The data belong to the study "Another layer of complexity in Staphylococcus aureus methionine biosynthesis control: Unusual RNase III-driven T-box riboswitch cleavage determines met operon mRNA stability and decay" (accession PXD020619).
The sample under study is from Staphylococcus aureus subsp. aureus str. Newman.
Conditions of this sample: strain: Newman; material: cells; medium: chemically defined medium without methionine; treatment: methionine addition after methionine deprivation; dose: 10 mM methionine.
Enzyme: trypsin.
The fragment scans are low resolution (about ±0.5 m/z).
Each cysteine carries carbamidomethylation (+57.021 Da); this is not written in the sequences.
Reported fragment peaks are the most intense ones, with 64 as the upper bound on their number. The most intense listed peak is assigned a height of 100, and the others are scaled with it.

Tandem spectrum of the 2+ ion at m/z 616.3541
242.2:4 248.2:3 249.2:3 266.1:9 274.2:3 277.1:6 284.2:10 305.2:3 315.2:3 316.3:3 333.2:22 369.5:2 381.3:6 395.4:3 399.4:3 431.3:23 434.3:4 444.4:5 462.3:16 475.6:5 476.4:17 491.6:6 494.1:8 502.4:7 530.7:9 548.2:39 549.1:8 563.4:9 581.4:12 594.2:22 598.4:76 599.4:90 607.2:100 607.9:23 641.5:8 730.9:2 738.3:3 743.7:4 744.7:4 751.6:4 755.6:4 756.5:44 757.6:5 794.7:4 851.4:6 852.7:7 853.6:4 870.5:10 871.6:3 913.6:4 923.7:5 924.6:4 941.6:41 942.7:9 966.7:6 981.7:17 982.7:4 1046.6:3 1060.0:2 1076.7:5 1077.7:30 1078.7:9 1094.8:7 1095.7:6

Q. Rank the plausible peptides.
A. VR[Label:13C(6)15N(4)]DLFDNAK[Label:13C(6)15N(2)]K[Label:13C(6)15N(2)]
Match probability: 99%
Other possibilities: none close

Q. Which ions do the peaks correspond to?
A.
  966.7 y8
  266.1 b2 +VR[Label:13C(6)15N(4)]
  381.3 b3 +D
  641.5 b5 +LF
  756.5 b6 +D
  870.5 b7 +N
  941.6 b8 +A
  1077.7 b9 +K[Label:13C(6)15N(2)]
  274.2 y2-NH3
  248.2 b2-H2O
  913.6 a8
  476.4 y4 or b4-H2O
  607.2 precursor-H2O²⁺
  757.6 b6 iso1
  871.6 b7 iso1
  942.7 b8 iso1
  1078.7 b9 iso1

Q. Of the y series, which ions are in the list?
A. y8.

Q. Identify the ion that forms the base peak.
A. The m/z 607.2 peak is precursor-H2O²⁺, meaning the whole peptide after loss of water.